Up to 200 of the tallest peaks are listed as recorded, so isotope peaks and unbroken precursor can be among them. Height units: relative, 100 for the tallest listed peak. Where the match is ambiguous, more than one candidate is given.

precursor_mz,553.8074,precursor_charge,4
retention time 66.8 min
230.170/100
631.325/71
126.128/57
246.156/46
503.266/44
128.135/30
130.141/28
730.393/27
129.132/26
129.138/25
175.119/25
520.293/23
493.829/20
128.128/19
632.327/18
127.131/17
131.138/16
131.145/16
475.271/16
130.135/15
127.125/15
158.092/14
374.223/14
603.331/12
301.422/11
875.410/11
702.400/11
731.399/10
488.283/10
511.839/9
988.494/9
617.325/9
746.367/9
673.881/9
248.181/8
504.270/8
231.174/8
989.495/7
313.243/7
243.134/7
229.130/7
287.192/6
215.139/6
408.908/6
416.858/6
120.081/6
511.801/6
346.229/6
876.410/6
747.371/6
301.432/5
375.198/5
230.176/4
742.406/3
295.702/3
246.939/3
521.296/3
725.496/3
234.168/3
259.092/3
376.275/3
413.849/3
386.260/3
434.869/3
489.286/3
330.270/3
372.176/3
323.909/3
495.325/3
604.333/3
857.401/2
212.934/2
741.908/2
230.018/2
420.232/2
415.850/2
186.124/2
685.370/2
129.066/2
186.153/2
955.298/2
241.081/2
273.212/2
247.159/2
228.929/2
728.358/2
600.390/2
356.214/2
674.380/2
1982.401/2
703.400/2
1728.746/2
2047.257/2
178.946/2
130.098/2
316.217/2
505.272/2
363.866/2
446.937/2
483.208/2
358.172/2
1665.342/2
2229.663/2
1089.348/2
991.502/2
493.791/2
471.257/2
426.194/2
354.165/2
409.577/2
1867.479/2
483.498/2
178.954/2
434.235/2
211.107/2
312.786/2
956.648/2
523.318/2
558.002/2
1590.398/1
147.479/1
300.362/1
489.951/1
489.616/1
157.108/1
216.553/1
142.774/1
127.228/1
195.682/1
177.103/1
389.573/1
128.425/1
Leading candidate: [TMT6plex]-GSEQVHK[TMT6plex]LEEELEAR
Probability: 0.99
Other candidates: none in contention
Elemental formula: C89[13C]8H160N24[15N]2O32
Calculated monoisotopic mass: 2211.1901 Da
Precursor error: +4.7 ppm
Intensity explained: 78%
Cleavages seen: 13 of 14
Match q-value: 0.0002
Peaks accounted for: 126.128 reporter; 127.125 reporter; 127.131 reporter; 128.128 reporter; 128.135 reporter; 129.132 reporter; 129.138 reporter; 130.135 reporter; 130.141 reporter; 131.138 reporter; 131.145 reporter; 157.108 y1-H2O; 158.092 y1-NH3; 175.119 y1; 215.139 LE-CO internal; 229.130 y2-NH3; 230.170 cleaved tag; 231.174 cleaved tag+i; 241.081 EE-H2O internal; 243.134 LE internal; 246.156 y2; 247.159 y2+i; 259.092 EE internal; 287.192 b1; 346.229 a2; 354.165 LEE-H2O internal; 356.214 b2-H2O; 358.172 y3-NH3; 372.176 LEE internal; 374.223 b2; 375.198 y3; 408.908 b7^3; 471.257 y4-NH3; 475.271 a3; 488.283 y4; 489.286 y4+i; 495.325 HK[TMT6plex] internal; 503.266 b3; 504.270 b3+i; 505.272 b3+2i; 600.390 K[TMT6plex]LE internal; 603.331 a4; 604.333 a4+i; 617.325 y5; 631.325 b4; 632.327 b4+i; 702.400 a5; 703.400 a5+i; 728.358 y6-H2O; 730.393 b5; 731.399 b5+i; 741.908 y10^2; 742.406 y10^2+i; 746.367 y6; 747.371 y6+i; 857.401 y7-H2O; 875.410 y7; 876.410 y7+i; 988.494 y8; 989.495 y8+i

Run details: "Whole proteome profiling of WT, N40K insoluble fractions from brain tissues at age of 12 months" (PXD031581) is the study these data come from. Biological source: Mus musculus. Experimental condition: run type: fraction series; material: hippocampus; time: 12 months of age; extract: RIPA-insoluble fraction (8 M urea, 2% SDS); tmt mix: wild type and N40K transgenic; fraction: 25. The digestion used trypsin. For these measurements the instrument was Q Exactive HF and fragmentation was done by HCD.